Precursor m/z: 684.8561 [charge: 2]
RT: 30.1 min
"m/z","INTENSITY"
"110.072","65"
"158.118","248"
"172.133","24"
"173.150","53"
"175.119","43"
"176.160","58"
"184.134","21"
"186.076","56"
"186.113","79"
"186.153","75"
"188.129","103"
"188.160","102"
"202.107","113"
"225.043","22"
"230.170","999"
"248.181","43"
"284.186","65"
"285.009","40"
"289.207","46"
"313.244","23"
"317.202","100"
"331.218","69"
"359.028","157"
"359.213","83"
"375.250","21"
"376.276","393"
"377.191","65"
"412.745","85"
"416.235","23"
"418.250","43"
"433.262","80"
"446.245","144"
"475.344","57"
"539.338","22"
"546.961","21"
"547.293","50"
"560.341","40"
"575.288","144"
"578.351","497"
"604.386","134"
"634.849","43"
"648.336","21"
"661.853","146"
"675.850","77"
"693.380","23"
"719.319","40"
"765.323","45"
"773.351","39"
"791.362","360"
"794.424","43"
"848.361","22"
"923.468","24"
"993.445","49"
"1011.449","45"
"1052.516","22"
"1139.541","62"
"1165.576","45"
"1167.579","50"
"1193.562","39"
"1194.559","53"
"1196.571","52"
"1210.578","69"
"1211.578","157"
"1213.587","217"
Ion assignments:
376.276: y1
578.351: y2
693.380: y3
794.424: y4
923.468: y5
1052.516: y6
317.202: b1
446.245: b2
575.288: b3
791.362: b5
993.445: b6
560.341: y2-H2O
773.351: b5-H2O
289.207: a1
418.250: a2
547.293: a3
675.850: precursor-H2O++
230.170: whole tag
Best hit: (tmt)-SEETDW(ox)K(tmt)
Match probability: 0.90
Other candidates: nothing close
Formula: C54[13C]8H95N11[15N]2O21; Backbone bonds with an ion: 6 of 6; From protein: Titin (Ttn, A2ASS6); Location: 27914-27920; Protein's organism: Mus musculus; Precursor neutral mass: 1367.698 Da; Residues whose order the peaks leave open: none

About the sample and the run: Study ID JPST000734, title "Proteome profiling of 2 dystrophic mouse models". Organism of origin: Mus musculus. Conditions of this sample: strain: C57BL/6 background; material: tibialis anterior muscle; health: mixed: healthy and Duchenne muscular dystrophy models; time: 16 weeks of age; multiplexed genotypes: wild type, mdx, mdx52 (3 mice each); fraction: IEF fraction 26. The digestion used trypsin. The instrument in this experiment was Q Exactive; ions were fragmented by HCD.